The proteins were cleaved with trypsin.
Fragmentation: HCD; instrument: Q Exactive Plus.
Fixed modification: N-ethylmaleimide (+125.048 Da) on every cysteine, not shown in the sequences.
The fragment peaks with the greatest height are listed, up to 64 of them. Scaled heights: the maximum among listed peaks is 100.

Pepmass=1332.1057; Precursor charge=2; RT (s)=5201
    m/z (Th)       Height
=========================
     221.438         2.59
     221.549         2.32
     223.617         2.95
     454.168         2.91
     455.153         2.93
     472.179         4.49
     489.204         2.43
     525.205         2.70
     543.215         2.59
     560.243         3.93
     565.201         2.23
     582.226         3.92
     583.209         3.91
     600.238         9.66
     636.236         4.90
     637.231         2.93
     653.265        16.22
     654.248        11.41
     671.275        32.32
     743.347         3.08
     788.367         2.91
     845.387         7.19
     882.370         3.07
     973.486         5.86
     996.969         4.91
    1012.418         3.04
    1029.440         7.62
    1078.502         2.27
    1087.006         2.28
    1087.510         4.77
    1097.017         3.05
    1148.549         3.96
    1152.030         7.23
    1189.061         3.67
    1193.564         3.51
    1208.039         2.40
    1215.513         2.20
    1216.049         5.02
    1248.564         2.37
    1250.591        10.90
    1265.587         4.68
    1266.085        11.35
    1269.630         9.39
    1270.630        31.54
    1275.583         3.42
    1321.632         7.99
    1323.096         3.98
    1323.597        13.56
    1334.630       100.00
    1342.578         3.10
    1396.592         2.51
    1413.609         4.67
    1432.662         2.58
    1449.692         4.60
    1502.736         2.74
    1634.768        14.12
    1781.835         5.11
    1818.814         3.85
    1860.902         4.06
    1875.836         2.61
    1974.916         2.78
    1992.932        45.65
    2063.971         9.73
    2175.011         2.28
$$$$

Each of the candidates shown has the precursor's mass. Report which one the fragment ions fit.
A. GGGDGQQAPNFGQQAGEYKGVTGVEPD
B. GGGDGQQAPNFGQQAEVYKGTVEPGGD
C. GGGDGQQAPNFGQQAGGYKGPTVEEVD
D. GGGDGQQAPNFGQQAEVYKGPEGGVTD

The peptide is GGGDGQQAPNFGQQAGGYKGPTVEEVD (C).

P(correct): 0.99
Annotation: 788.37 is y7; 845.39 is y8; 973.49 is y9; 1193.56 is y11; 1250.59 is y12; 1321.63 is y13; 1449.69 is y14; 1634.77 is y16; 1781.84 is y17; 1992.93 is y19; 996.97 is y19++; 2063.97 is y20; 1189.06 is y23++; 472.18 is b6; 600.24 is b7; 671.28 is b8; 882.37 is b10; 1029.44 is b11; 1342.58 is b14; 1413.61 is b15; 1818.81 is b19; 1875.84 is b20; 1087.01 is b23++; 1216.05 is b25++; 1265.59 is b26++; 1432.66 is y14-NH3; 1974.92 is y19-H2O; 2175.01 is y21-NH3; 1087.51 is y21-H2O++; 1152.03 is y22-NH3++; 1266.09 is y25-H2O++; 454.17 is b6-H2O; 455.15 is b6-NH3; 582.23 is b7-H2O; 583.21 is b7-NH3; 653.27 is b8-H2O; 654.25 is b8-NH3; 1012.42 is b11-NH3; 1396.59 is b15-NH3; 1078.50 is b23-NH3++; 1323.10 is precursor-H2O++; 1323.60 is precursor-NH3++